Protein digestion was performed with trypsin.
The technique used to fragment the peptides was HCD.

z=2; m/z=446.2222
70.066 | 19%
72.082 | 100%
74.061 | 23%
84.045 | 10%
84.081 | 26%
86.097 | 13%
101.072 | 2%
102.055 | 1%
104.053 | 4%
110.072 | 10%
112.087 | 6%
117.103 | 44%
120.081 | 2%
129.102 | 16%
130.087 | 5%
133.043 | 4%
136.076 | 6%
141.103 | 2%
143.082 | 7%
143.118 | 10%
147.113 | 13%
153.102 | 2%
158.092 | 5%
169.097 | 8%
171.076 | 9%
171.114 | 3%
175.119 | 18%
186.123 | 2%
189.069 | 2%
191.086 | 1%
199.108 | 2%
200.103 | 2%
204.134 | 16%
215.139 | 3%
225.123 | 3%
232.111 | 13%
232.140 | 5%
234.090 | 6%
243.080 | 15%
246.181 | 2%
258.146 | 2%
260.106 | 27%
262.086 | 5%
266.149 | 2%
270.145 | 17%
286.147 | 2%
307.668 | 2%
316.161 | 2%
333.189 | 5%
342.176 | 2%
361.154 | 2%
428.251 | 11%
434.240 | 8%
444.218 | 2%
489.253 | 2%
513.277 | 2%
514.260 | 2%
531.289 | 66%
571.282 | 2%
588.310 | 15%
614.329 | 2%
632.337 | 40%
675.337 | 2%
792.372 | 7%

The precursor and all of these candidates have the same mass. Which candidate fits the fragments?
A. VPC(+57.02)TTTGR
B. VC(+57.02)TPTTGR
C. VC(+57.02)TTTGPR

The answer is B. Tally of matched b and y ions: 5 for A, 10 for B and 7 for C.

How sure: confident
Peak labels:
mz,ion
70.066,immonium P
72.082,immonium V
74.061,immonium T
112.087,immonium R-NH3
133.043,immonium C(cam)
158.092,y1-NH3
171.114,internal TP-CO
175.119,y1
199.108,internal TP
232.111,a2
232.140,y2
234.090,internal C(+57.02)T-CO
260.106,b2
262.086,internal C(+57.02)T
266.149,y5++
307.668,y6-H2O++
316.161,y3-NH3
333.189,y3
361.154,b3
434.240,y4
513.277,y5-H2O
514.260,y5-NH3
531.289,y5
614.329,y6-H2O
632.337,y6
792.372,y7